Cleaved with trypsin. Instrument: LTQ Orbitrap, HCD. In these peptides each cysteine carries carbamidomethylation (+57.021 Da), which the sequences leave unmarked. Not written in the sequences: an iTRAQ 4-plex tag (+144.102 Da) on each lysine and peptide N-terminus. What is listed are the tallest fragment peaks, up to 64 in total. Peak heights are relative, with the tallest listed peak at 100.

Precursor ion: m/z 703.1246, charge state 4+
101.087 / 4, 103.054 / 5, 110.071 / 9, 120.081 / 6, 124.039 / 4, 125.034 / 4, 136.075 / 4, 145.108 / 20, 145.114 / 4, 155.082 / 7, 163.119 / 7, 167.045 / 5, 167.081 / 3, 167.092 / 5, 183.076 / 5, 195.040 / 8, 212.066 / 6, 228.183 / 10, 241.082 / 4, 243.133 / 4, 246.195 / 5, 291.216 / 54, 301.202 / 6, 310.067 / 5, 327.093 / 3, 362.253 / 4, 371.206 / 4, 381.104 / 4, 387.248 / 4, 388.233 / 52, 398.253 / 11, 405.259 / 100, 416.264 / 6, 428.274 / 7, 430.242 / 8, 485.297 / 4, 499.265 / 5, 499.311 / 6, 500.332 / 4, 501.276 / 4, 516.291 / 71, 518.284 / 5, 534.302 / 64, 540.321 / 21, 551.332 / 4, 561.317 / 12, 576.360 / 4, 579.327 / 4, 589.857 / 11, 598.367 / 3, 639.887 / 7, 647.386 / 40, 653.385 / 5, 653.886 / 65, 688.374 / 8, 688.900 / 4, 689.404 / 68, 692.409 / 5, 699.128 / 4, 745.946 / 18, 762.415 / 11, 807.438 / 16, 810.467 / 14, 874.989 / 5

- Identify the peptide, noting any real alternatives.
  LASYLDKVQALEEANNDLENK
Posterior probability: 0.99
Alternative assignments: nothing close

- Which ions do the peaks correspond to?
  m/z 291.216: y1
m/z 405.259: y2
m/z 534.302: y3
m/z 647.386: y4
m/z 762.415: y5
m/z 416.264: b3
m/z 579.327: b4
m/z 692.409: b5
m/z 807.438: b6
m/z 540.321: b7++
m/z 589.857: b8++
m/z 653.886: b9++
m/z 689.404: b10++
m/z 745.946: b11++
m/z 810.467: b12++
m/z 874.989: b13++
m/z 387.248: y2-H2O
m/z 388.233: y2-NH3
m/z 516.291: y3-H2O
m/z 398.253: b3-H2O
m/z 561.317: b4-H2O
m/z 551.332: a4
m/z 243.133: int LE
m/z 500.332: int KVQ
m/z 136.075: Y immonium
m/z 145.108: intact tag

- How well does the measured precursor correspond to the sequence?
  The theoretical m/z is 703.1290, which gives an error of -6.3 ppm.

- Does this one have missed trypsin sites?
  Yes: after K7 (1 in all).